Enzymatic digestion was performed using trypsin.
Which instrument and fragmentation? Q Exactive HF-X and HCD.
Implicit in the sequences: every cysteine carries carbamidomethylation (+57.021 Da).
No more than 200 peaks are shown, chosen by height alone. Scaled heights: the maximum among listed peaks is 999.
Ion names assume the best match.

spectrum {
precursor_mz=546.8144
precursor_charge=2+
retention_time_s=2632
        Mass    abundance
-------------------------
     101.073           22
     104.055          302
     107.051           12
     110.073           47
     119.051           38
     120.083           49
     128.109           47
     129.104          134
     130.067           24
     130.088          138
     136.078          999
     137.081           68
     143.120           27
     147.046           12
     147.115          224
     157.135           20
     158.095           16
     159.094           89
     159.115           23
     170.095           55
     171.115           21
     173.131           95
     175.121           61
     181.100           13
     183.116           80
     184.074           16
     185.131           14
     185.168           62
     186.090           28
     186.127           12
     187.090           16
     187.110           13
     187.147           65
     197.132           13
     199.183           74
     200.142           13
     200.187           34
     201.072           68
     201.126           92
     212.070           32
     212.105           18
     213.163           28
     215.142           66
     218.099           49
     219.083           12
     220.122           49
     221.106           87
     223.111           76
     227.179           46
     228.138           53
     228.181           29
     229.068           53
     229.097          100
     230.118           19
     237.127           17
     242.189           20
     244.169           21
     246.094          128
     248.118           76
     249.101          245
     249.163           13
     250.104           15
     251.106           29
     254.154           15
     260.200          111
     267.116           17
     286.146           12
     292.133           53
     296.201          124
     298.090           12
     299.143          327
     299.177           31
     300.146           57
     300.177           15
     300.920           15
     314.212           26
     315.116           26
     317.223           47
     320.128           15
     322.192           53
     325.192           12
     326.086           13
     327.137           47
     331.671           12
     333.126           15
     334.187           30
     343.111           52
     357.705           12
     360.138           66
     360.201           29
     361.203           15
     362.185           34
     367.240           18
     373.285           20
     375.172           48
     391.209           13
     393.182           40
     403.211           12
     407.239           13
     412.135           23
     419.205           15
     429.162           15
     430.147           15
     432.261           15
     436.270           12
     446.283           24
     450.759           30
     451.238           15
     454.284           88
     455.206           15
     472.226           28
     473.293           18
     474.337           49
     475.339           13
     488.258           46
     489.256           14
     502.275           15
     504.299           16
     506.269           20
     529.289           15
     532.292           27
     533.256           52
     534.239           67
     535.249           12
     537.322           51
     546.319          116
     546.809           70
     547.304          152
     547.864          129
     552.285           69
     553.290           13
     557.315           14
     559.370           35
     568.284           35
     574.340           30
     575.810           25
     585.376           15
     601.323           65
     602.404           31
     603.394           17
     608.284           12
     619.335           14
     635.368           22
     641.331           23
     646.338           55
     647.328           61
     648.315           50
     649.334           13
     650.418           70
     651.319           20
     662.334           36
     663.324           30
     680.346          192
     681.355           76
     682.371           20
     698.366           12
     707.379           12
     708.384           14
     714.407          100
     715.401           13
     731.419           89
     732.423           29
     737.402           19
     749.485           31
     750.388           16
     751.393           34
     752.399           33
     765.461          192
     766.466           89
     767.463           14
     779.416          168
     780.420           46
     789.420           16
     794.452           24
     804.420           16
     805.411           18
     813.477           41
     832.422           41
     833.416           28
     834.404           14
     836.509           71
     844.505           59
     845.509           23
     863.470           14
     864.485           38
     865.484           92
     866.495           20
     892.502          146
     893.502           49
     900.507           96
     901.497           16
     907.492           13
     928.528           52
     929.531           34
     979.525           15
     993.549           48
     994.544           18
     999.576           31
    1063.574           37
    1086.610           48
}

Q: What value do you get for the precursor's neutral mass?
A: Taking the proton mass 1.00728 off the m/z and then multiplying by 2 gives 1091.614 Da.

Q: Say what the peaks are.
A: y1 at 175.121; y2 at 322.192; y3 at 451.238; y4 at 552.285; y5 at 680.346; y6 at 779.416; y7 at 892.502; y8 at 993.549; b2 at 201.126; b3 at 314.212; y1-17 at 158.095; y5-18 at 662.334; y5-17 at 663.324; y5-18(2+) at 331.671; b2-18 at 183.116; b3-18 at 296.201; a2 at 173.131; immonium Q at 101.073; immonium F at 120.083; y4 isotope at 553.290; y5 isotope at 681.355; y6 isotope at 780.420; y7 isotope at 893.502; y8 isotope at 994.544

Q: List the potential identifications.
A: {"VTLVQTEFR": "99%"}
Probable co-eluting peptide: GQHDGLMYYTIGQR (3+), giving b2 at 186.090; y3 at 360.201; y4 at 473.293; y5 at 574.340; b6 at 608.284; y6 at 737.402